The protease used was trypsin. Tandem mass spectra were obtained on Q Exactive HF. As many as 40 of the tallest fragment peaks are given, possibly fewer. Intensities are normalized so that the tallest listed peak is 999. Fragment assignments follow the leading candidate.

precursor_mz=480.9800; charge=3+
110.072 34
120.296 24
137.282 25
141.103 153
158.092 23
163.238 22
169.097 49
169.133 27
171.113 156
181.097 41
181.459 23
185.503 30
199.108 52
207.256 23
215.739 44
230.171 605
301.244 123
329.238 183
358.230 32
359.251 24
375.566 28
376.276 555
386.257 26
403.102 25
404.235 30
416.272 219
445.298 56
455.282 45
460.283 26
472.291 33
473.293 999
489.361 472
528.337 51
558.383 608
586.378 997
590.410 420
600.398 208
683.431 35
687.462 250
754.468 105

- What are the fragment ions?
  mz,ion
141.103,internal-PA-CO
169.097,internal-PA
171.113,internal-GI
181.097,internal-PT-H2O
199.108,internal-PT
230.171,whole tag
301.244,a1
329.238,b1
359.251,y1-NH3
376.276,y1
416.272,b2
445.298,a3
455.282,b3-H2O
473.293,b3
489.361,y2
558.383,a4
586.378,b4
590.410,y3
683.431,b5
687.462,y4
754.468,b6

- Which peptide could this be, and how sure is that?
  1. [TMT6plex]-VSGIPAPTLK[TMT6plex], firm

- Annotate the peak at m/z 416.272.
  It is b2 at m/z 416.272: the first 2 residues (VS), charge 1+.